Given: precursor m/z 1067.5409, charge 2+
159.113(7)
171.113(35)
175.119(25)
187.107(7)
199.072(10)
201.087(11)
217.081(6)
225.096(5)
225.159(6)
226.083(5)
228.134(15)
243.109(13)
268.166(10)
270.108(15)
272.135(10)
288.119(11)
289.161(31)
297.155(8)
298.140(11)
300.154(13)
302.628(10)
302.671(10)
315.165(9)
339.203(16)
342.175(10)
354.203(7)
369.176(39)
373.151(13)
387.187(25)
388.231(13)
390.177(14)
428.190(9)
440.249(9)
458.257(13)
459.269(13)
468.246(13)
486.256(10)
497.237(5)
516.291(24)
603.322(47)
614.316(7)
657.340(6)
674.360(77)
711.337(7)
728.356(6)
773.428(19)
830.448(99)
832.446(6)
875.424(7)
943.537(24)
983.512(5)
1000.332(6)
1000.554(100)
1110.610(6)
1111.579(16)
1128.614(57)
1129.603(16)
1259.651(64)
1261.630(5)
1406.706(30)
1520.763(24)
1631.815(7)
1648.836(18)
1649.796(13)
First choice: VAESVQNFMQGLGVASGAVNR
Assignment confidence: very high, 99%
PTMs: none
Theoretical neutral mass: 2133.0637 Da
Error: +1.7 ppm
Explained intensity: 86%
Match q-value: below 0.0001
Species: Echinococcus multilocularis
Residues whose order the peaks leave open: V1-A2
Assigned peaks:
159.113(7) "int. SV-CO"
171.113(35) "b2"
175.119(25) "y1"
187.107(7) "int. SV"
199.072(10) "int. ES-H2O"
201.087(11) "int. AE"
217.081(6) "int. ES"
225.096(5) "n/a"
225.159(6) "n/a"
226.083(5) "n/a"
228.134(15) "int. VQ"
243.109(13) "int. QN"
268.166(10) "n/a"
270.108(15) "int. AES-H2O"
272.135(10) "y2-NH3"
288.119(11) "int. AES"
289.161(31) "y2"
297.155(8) "int. SVQ-H2O"
298.140(11) "n/a"
300.154(13) "b3"
302.628(10) "n/a"
302.671(10) "n/a"
315.165(9) "int. SVQ"
339.203(16) "n/a"
342.175(10) "int. VQN"
354.203(7) "n/a"
369.176(39) "b4-H2O"
373.151(13) "n/a"
387.187(25) "b4"
388.231(13) "y3"
390.177(14) "int. QNF"
428.190(9) "n/a"
440.249(9) "n/a"
458.257(13) "a5"
459.269(13) "y4"
468.246(13) "b5-H2O"
486.256(10) "b5"
497.237(5) "n/a"
516.291(24) "y5"
603.322(47) "y6"
614.316(7) "b6"
657.340(6) "y7-NH3"
674.360(77) "y7"
711.337(7) "b7-NH3"
728.356(6) "b7"
773.428(19) "y8"
830.448(99) "y9"
832.446(6) "n/a"
875.424(7) "b8"
943.537(24) "y10"
983.512(5) "n/a"
1000.332(6) "n/a"
1000.554(100) "y11"
1110.610(6) "y12-H2O"
1111.579(16) "y12-NH3"
1128.614(57) "y12"
1129.603(16) "n/a"
1259.651(64) "y13"
1261.630(5) "n/a"
1406.706(30) "y14"
1520.763(24) "y15"
1631.815(7) "y16-NH3"
1648.836(18) "y16"
1649.796(13) "n/a"

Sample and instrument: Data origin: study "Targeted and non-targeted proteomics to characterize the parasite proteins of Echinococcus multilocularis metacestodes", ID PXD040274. Derived from Echinococcus multilocularis. Sample conditions: material: metacestode vesicle tissue; method: nanoLC C18, Q Exactive, data-dependent label-free. The digest was prepared with trypsin. Fragment ions were generated by HCD.